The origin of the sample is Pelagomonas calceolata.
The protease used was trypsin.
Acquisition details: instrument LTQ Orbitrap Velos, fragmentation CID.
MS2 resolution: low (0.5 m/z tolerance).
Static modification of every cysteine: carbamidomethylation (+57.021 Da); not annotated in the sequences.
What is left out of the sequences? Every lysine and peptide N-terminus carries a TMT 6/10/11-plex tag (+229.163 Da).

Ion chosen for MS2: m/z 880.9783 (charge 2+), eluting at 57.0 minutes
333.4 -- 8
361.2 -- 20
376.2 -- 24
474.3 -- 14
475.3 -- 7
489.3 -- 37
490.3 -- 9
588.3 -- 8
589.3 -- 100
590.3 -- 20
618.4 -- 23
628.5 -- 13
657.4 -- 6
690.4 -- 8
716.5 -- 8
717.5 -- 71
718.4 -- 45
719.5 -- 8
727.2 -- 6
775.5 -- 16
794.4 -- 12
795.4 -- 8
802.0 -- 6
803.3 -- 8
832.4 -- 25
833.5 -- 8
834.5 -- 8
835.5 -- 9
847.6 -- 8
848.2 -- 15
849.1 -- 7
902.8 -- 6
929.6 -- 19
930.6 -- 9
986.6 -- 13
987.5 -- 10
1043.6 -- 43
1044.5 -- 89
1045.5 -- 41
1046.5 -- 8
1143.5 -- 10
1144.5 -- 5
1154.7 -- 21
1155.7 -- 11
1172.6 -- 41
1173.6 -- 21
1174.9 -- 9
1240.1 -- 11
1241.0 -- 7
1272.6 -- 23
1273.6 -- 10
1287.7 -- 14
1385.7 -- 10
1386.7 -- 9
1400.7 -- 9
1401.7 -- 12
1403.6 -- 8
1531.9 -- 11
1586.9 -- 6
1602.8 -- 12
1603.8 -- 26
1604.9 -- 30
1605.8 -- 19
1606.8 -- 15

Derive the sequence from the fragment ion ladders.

Neutral mass 1759.942 Da (precursor m/z 880.9783, 2+).

The y-ion series, read from the C-terminus, with a start of 19.018 (water plus a proton):
y1 376.2: +357.2 = K(+229.16)
y2 489.3: +113.1 = L/I
y3 618.4: +129.1 = E
y4 717.5: +99.1 = V
y6 929.6: +212.1 = possibly D + P, or L/I + V
y7 986.6: +57.0 = G
y8 1043.6: +57.0 = G
y9 1172.6: +129.0 = E
y10 1287.7: +115.1 = D
y11 1400.7: +113.0 = L/I
How far from the last y ion to MH+? 360.2 = M with the terminal +229.16

b ladder, read from the N-terminal end, beginning with a proton (1.007):
b1 361.2: +360.2 = M with the terminal +229.16
b2 474.3: +113.1 = L/I
b3 589.3: +115.0 = D
b(n) 775.5: +186.2 = possibly W, or A + D, or E + G, or S + V
b(n) 1044.5: +269.0 = possibly L/I + R
b(n) 1143.5: +99.0 = V
b(n) 1272.6: +129.1 = E
b(n) 1385.7: +113.1 = L/I
From the final b ion to the full peptide (MH+, water subtracted): 357.2 = K(+229.16)

Combined: MLDEGG[212.1]VELK. These steps give only the mass of each gap. I and L are not distinguished.

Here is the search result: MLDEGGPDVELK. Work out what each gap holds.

The gap of 212.1 is PD, calculated 212.080.
Calculated mass 1759.943 Da; observed 1759.942 Da.

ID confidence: firm
What each peak is:
mz,ion
333.4,a_1
361.2,b_1
376.2,y_1
474.3,b_2
489.3,y_2
490.3,y_2 isotope
589.3,b_3
590.3,b_3 isotope
618.4,y_3
690.4,a_4
717.5,y_4
775.5,b_5
832.4,b_6 or y_5
929.6,y_6
930.6,y_6 isotope
986.6,y_7
987.5,y_7 isotope
1043.6,y_8
1044.5,b_8
1045.5,b_8 isotope
1143.5,b_9
1144.5,b_9 isotope
1154.7,y_9-H2O
1155.7,y_9-H2O isotope
1172.6,y_9
1173.6,y_9 isotope
1272.6,b_10
1273.6,b_10 isotope
1287.7,y_10
1385.7,b_11
1386.7,b_11 isotope
1400.7,y_11